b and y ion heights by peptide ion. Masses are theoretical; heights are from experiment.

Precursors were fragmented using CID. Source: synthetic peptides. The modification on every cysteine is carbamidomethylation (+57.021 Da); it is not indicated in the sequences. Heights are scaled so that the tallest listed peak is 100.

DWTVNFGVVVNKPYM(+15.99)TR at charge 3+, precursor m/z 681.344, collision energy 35
212.105[1] [y3++]
276.167[1] [y2+]
302.114[10] [b2+]
342.163[1] [y5++]
403.161[4] [b3+]
406.210[1] [y6++]
423.202[1] [y3+]
463.232[1] [y7++]
502.230[1] [b4+]
512.766[3] [y8++]
562.300[4] [y9++]
586.265[1] [y4+]
611.834[2] [y10++]
616.273[2] [b5+]
640.345[13] [y11++]
683.318[1] [y5+]
713.879[11] [y12++]
763.341[2] [b6+]
770.901[38] [y13++]
810.414[1] [b14++]
811.413[1] [y6+]
820.362[30] [b7+]
820.435[30] [y14++]
870.959[100] [y15++]
919.431[1] [b8+]
925.456[1] [y7+]
934.456[1] [b16++]
1018.499[1] [b9+]
1024.524[1] [y8+]
1117.568[1] [b10+]
1123.593[1] [y9+]
1231.611[1] [b11+]
1279.683[1] [y11+]

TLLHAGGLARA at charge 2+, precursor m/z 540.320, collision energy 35
215.139[17] [b2+]
244.153[2] [y5++]
246.156[1] [y2+]
272.664[1] [y6++]
297.174[1] [b6++]
308.182[1] [y7++]
317.193[5] [y3+]
325.685[1] [b7++]
328.223[3] [b3+]
376.712[100] [y8++]
382.227[1] [b8++]
430.277[4] [y4+]
433.254[75] [y9++]
465.282[32] [b4+]
487.299[31] [y5+]
489.796[14] [y10++]
495.796[64] [b10++]
536.319[1] [b5+]
544.320[24] [y6+]
593.341[9] [b6+]
615.357[92] [y7+]
650.362[2] [b7+]
752.416[40] [y8+]
763.446[1] [b8+]
834.483[3] [b9+]
865.500[18] [y9+]
990.584[1] [b10+]

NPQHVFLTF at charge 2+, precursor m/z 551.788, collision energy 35
166.086[11] [y1+]
212.103[1] [b2+]
239.114[1] [b4++]
267.134[42] [y2+]
340.162[1] [b3+]
362.182[6] [b6++]
380.218[11] [y3+]
382.211[1] [y6++]
418.724[7] [b7++]
446.240[9] [y7++]
469.248[100] [b8++]
477.220[10] [b4+]
494.766[18] [y8++]
527.286[8] [y4+]
576.289[13] [b5+]
626.355[2] [y5+]
723.357[27] [b6+]
763.414[2] [y6+]
836.441[58] [b7+]
891.472[2] [y7+]
937.489[24] [b8+]
988.525[1] [y8+]